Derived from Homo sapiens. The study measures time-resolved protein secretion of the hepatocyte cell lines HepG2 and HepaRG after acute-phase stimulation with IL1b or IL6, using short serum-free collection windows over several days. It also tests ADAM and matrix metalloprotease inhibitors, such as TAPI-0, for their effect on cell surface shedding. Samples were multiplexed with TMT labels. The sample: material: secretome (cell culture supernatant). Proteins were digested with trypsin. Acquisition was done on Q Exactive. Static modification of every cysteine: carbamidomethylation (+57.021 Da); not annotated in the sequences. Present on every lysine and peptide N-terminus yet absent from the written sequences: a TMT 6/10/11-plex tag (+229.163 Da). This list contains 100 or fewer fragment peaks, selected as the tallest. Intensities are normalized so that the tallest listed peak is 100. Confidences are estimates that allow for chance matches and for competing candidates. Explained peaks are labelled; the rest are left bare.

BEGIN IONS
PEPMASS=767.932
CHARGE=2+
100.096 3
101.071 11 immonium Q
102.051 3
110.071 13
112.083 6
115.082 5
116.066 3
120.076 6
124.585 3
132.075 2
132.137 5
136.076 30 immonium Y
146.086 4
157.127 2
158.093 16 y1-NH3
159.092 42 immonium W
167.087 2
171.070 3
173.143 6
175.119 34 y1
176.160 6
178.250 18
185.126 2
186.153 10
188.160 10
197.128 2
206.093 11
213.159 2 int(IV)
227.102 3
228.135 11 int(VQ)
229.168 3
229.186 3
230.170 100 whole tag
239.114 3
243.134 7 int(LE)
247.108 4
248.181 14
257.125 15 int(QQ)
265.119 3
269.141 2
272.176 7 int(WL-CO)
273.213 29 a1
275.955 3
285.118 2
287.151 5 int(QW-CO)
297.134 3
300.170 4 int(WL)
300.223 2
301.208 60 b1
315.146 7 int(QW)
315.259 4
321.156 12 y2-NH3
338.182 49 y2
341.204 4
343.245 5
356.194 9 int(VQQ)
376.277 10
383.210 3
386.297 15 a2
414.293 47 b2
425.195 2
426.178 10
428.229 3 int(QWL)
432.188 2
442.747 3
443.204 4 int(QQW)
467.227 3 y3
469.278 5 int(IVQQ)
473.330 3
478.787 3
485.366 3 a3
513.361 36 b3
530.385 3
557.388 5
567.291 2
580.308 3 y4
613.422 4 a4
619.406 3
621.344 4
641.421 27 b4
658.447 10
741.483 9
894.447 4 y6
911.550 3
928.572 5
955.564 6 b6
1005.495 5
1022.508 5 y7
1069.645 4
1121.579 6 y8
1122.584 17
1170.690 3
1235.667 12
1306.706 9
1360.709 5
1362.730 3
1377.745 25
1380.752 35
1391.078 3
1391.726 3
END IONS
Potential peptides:
  AIVQQWLEYR (near certain, 99%)
Explained intensity: 62% | Bonds covered: 8 of 9 | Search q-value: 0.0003 | From protein: Eukaryotic translation elongation factor 1 epsilon-1 (EEF1E1, O43324) | Protein positions: 69-78 | Species: Homo sapiens | Precursor neutral mass: 1533.849 Da